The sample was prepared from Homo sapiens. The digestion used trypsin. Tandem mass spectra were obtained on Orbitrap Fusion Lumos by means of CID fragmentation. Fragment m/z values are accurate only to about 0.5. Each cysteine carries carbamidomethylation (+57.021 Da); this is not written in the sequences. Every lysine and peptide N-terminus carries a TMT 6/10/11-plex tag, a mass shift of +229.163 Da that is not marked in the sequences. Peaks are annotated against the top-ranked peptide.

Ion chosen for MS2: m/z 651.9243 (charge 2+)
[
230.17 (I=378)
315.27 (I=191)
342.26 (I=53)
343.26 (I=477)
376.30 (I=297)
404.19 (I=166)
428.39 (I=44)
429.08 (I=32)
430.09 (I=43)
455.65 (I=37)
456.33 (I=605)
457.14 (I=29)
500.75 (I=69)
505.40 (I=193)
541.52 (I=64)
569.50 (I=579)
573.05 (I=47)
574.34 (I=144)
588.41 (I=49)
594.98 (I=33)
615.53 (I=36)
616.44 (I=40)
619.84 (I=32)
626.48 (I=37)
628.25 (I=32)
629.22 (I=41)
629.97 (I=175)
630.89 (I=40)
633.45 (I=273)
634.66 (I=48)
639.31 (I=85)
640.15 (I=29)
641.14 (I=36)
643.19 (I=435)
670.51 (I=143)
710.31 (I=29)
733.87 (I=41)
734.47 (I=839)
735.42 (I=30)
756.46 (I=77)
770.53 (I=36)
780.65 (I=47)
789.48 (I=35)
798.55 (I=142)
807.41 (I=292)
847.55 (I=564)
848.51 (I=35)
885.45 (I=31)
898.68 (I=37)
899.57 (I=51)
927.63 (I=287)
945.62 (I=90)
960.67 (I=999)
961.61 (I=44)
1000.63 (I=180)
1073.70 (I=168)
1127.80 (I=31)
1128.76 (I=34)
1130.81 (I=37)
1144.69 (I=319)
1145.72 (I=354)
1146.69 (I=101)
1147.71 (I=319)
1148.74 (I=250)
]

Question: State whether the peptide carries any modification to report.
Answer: No reportable modification.

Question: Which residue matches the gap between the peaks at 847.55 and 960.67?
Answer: The distance between the peaks is 113.12, which fits the residue mass of leucine or isoleucine (L/I), 113.08.

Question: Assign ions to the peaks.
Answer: 315.27: a1, 343.26: b1, 376.30: y1, 428.39: a2, 456.33: b2, 457.14: b2 iso1, 505.40: y2, 541.52: a3, 569.50: b3, 616.44: y3-NH3, 633.45: y3, 643.19: precursor-H2O 2+, 670.51: b4, 734.47: y4, 735.42: y4 iso1, 770.53: a5, 780.65: b5-H2O, 798.55: b5, 847.55: y5, 848.51: y5 iso1, 899.57: a6, 927.63: b6, 960.67: y6, 961.61: y6 iso1

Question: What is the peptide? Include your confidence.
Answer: ILITQEK
Certainty: secure, 99%

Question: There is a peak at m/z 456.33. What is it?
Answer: You are looking at b2 at m/z 456.33, which corresponds to the first 2 residues (IL), charge 1+.

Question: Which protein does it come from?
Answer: WD repeat-containing protein 11 (WDR11, Q9BZH6), residues 230 to 236.

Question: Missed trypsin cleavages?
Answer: Missed sites: 0.